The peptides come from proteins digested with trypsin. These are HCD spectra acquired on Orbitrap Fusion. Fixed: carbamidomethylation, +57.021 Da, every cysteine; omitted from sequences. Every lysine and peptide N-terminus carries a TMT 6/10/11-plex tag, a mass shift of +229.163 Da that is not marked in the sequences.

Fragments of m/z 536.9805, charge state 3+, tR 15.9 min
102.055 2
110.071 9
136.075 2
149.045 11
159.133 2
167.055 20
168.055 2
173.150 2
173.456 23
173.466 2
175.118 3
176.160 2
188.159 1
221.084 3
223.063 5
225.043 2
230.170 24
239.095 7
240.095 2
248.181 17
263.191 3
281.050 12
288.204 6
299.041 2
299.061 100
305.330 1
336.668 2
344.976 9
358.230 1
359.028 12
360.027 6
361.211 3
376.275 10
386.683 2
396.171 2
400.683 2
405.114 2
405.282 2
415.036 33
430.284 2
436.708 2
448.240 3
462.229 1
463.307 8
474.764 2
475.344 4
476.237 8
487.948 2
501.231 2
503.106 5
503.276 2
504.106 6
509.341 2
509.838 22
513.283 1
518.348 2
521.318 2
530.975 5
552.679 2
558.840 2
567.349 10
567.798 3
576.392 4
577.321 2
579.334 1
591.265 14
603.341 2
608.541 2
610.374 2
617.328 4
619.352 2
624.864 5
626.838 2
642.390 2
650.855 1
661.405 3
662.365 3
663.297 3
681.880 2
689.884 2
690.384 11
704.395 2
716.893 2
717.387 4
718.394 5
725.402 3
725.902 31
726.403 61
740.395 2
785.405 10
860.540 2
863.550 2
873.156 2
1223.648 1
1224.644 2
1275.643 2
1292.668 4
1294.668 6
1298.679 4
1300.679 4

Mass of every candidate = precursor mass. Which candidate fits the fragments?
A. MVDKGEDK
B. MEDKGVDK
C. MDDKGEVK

The answer is C, MDDKGEVK.

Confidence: firm
Interpreted peaks:
376.28  y1
475.34  y2
661.41  y4
509.84  y5²⁺
567.35  y6²⁺
624.86  y7²⁺
361.21  b1
476.24  b2
591.27  b3
474.76  b4²⁺
503.28  b5²⁺
567.80  b6²⁺
617.33  b7²⁺
558.84  y6-NH3²⁺
448.24  a2
530.98  p-H2O³⁺
102.06  Imm-E
230.17  whole tag